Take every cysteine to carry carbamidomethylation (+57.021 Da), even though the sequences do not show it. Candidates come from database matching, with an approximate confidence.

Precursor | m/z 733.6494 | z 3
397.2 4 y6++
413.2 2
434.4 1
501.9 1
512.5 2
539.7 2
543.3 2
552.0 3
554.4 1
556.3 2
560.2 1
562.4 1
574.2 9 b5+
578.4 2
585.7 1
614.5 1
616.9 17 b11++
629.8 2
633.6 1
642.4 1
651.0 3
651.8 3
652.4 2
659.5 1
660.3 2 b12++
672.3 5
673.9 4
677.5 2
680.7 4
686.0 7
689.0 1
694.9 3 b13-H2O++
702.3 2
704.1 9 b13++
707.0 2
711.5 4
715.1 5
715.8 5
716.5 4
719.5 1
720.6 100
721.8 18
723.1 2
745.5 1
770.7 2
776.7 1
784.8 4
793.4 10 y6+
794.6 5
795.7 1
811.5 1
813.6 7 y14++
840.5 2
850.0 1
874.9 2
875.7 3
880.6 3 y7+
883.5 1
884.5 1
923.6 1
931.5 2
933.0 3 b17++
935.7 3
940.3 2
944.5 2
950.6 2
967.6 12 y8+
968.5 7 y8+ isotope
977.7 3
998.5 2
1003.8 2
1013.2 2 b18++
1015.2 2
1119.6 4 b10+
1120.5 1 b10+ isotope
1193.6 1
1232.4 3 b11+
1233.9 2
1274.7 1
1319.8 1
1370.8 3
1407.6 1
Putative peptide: TTQNEGPEM(+15.99)DISSPDFVCR
Reliability: 85%
Could also be: other, 15%
Modified residues: oxidation on M9; Elemental formula: C89H139N25O36S2; Calculated monoisotopic mass: 2197.9256 Da; Error: +0.4 ppm; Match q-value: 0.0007; Neutral mass: 2197.926 Da; Termini: one end was not made by the enzyme; Order not fixed by the main ion series: T1-E5, G6-D10, P14-V17

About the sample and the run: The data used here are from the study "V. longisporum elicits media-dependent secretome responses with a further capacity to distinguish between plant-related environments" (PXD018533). The sample comes from Verticillium longisporum. Experimental condition: strain: Vl43; material: culture supernatant (exoproteome); medium: simulated xylem medium; time: 4 days in test medium after 4 days pre-culture. The enzyme used for digestion was trypsin. MS2 spectra: CID, acquired on LTQ Orbitrap Velos. The fragment scans are low resolution (about ±0.5 m/z).